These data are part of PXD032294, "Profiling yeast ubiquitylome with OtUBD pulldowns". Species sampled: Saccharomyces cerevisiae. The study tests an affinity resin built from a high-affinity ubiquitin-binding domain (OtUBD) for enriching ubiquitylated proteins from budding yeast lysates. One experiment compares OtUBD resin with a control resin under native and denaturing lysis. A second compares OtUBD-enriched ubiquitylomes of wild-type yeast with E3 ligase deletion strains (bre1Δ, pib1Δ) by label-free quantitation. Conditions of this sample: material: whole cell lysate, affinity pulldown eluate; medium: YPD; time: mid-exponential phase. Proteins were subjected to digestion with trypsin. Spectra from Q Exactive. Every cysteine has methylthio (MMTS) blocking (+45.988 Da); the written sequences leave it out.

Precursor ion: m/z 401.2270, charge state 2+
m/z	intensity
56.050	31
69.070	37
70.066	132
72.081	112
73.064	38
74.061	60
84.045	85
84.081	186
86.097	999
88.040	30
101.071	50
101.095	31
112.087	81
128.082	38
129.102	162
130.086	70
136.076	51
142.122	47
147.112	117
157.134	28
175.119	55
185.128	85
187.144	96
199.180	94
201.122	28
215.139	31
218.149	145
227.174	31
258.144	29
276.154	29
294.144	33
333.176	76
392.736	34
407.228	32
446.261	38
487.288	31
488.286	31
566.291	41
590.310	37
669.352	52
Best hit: QNLIDAK
Certainty: confident
PTMs: none
Chemical formula: C34H60N10O12
Matched intensity: 63%
Cleavages seen: 4 of 6
Protein match: Diphosphoinositol polyphosphate phosphohydrolase DDP1 (DDP1, Q99321)
Location: 164-170
Stretches of unproven order: Q1-L3
Fragment ions: 84.045 -> imm Q-NH3 | 84.081 -> imm K-NH3 | 86.097 -> imm L/I | 88.040 -> imm D | 101.071 -> a1 | 129.102 -> y1-H2O | 130.086 -> y1-NH3 | 147.112 -> y1 | 199.180 -> LI-CO internal | 201.122 -> y2-NH3 | 218.149 -> y2 | 227.174 -> LI internal | 333.176 -> y3 | 446.261 -> y4 | 566.291 -> b5-H2O